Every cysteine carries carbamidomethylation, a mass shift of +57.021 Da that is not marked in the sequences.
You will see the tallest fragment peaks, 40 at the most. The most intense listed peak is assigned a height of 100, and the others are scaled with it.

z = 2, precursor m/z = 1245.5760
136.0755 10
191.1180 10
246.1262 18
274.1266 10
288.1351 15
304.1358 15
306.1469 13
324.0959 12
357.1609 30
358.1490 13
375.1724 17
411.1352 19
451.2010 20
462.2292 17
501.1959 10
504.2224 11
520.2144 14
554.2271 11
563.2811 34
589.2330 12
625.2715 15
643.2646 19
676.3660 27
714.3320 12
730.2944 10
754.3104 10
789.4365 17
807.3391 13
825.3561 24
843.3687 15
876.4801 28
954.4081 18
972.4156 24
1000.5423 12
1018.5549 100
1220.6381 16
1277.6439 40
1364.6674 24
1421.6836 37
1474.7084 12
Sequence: FASYCLTEPGSGSDAASLLTSAER
Estimated confidence: secure
Other possibilities: none in contention
Theoretical neutral mass: 2489.1380 Da
Matched intensity: 72%
Bonds covered: 12 of 23
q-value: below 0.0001
Protein match: Isobutyryl-CoA dehydrogenase, mitochondrial (ACAD8, A0A8D1AWR9)
Matched peaks: {"462.2292": "y4", "563.2811": "y5", "676.3660": "y6", "789.4365": "y7", "876.4801": "y8", "1018.5549": "y10", "1277.6439": "y13", "1364.6674": "y14", "1421.6836": "y15", "306.1469": "b3", "843.3687": "b7", "972.4156": "b8", "1000.5423": "y10-H2O", "288.1351": "b3-H2O", "451.2010": "b4-H2O", "825.3561": "b7-H2O", "954.4081": "b8-H2O", "191.1180": "a2", "357.1609": "CLT-H2O internal", "375.1724": "CLT internal", "411.1352": "SYC internal", "501.1959": "PGSGSD internal", "136.0755": "immonium Y"}

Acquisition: The sample originates from Sus scrofa domesticus. Sample conditions: material: spermatozoa. Digested with trypsin. Data were collected on TripleTOF 5600.